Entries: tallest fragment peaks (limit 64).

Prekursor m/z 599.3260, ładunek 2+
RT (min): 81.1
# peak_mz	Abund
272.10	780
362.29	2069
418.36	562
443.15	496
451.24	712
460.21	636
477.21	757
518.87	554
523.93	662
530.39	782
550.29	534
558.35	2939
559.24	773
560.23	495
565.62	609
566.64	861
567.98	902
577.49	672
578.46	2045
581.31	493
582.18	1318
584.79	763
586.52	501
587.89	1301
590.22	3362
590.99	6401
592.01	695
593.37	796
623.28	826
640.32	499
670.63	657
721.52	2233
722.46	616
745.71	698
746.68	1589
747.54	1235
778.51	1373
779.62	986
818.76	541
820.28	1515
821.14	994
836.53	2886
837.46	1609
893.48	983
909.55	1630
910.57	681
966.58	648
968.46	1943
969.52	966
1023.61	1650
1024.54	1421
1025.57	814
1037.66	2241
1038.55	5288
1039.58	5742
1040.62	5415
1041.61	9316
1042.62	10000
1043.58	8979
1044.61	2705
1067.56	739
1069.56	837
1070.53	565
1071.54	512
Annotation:
ion	m/z
y2-NH3	272.10
b1	362.29
y4-NH3	460.21
y4	477.21
a3	530.39
b3	558.35
b3+i	559.24
precursor-H2O^2	590.22
y5-NH3	623.28
y5	640.32
b4	721.52
b5	778.51
y7	836.53
y7+i	837.46
b6	909.55
b6+i	910.57
b7	1023.61
Best match: [+304.2071]-GPVYGMNR
Certainty: very strong
Modified residues: a TMTpro tag on the N-terminus; Molecular formula: C46[13C]7H85N13[15N]2O14S; Monoisotopic mass: 1196.6297 Da; Precursor mass error: +6.5 ppm; Bonds covered: 6 of 7; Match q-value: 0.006; Organism: Homo sapiens; Neutral mass: 1196.637 Da; Order taken from the database: P2-V3

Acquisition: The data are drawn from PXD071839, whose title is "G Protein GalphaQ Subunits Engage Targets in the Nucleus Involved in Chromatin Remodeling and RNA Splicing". The sample was prepared from Homo sapiens. Experimental condition: strain: HEK293A; material: cells; extract: streptavidin pulldown of biotinylated proteins; multiplexed conditions: Galphaq(Q209L)-TurboID, Galphaq(wild type)-TurboID, TurboID-CaaX control. Protein cleavage by trypsin. Measured on Orbitrap Fusion (CID). Fragment masses are of low resolution, good to about 0.5 m/z.